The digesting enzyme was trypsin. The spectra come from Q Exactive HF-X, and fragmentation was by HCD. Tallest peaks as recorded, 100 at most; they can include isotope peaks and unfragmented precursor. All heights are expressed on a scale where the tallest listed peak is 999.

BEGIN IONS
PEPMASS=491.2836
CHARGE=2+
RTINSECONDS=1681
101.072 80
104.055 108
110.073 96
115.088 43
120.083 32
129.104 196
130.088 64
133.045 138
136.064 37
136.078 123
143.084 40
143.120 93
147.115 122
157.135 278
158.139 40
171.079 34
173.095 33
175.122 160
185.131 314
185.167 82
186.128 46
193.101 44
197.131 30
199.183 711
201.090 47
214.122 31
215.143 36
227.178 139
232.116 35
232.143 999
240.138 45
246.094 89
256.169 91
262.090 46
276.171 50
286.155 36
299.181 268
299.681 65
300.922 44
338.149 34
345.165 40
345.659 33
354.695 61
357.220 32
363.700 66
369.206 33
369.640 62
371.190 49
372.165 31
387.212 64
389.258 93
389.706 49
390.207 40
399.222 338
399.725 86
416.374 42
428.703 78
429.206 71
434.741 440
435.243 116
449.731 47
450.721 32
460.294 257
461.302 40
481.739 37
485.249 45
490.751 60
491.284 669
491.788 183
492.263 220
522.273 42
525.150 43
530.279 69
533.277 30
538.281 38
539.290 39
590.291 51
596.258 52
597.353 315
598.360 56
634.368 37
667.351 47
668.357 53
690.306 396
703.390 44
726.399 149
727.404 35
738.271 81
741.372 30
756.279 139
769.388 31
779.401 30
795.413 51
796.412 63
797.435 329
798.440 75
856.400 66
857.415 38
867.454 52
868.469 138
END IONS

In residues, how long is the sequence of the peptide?
Residue count: 9.

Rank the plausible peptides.
LAAEHALTR
ID confidence: confident, 99%

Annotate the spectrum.
y1 +R (175.122), y2 +T (276.171), y3 +L (389.258), y4 +A (460.294), y5 +H (597.353), y5 2+ (299.181), y6 +E (726.399), y6 2+ (363.700), y7 +A (797.435), y7 2+ (399.222), y8 +A (868.469), y8 2+ (434.741), b2 +LA (185.131), b3 +A (256.169), b5 +EH (522.273), y6-H2O 2+ (354.695), a2 (157.135), parent 2+ (491.284), internal AEH (338.149), H immonium (110.073), a2 isotope (158.139), y5 2+ isotope (299.681), y7 2+ isotope (399.725), y8 2+ isotope (435.243), y4 isotope (461.302), parent 2+ isotope (491.788), y5 isotope (598.360), y6 isotope (727.404), y7 isotope (798.440)

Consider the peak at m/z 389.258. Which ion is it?
mz=389.258; ion=y3; description=the last 3 residues (LTR), charge 1+

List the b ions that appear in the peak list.
b2, b3 and b5.